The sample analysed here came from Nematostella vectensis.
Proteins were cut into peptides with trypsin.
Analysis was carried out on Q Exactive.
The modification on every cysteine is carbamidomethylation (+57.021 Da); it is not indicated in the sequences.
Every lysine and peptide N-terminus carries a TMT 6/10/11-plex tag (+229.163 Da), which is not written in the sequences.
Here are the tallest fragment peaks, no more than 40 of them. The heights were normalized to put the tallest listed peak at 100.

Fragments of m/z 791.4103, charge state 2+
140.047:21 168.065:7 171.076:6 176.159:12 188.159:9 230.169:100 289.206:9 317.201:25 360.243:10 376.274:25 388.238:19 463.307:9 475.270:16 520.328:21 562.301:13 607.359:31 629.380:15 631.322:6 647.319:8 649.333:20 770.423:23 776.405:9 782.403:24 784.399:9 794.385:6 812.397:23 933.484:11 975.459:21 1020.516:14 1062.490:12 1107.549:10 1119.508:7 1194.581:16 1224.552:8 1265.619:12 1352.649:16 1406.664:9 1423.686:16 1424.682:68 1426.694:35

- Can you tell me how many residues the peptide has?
  The peptide is 11 residues long.

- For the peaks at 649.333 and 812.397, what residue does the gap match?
  Gap of 163.064 observed, consistent with residue mass 163.063 for tyrosine (Y).

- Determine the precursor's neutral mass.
  It is 1580.806 Da, since (m/z − 1.00728) × 2 gives that value.

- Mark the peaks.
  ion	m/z
cleaved tag	230.169
a1	289.206
b1	317.201
a2	360.243
y1	376.274
b2	388.238
y2	463.307
b3	475.270
y3	520.328
b4	562.301
y4	607.359
b5-H2O	631.322
b5	649.333
y5	770.423
p-H2O²⁺	782.403
a6	784.399
b6-H2O	794.385
b6	812.397
y6	933.484
b7	975.459
y7	1020.516
b8	1062.490
y8	1107.549
b9	1119.508
y9	1194.581
y10	1265.619

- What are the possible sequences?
  SASSSYYSGSK (99%)

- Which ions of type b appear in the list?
  b1, b2, b3, b4, b5, b6, b7, b8 and b9.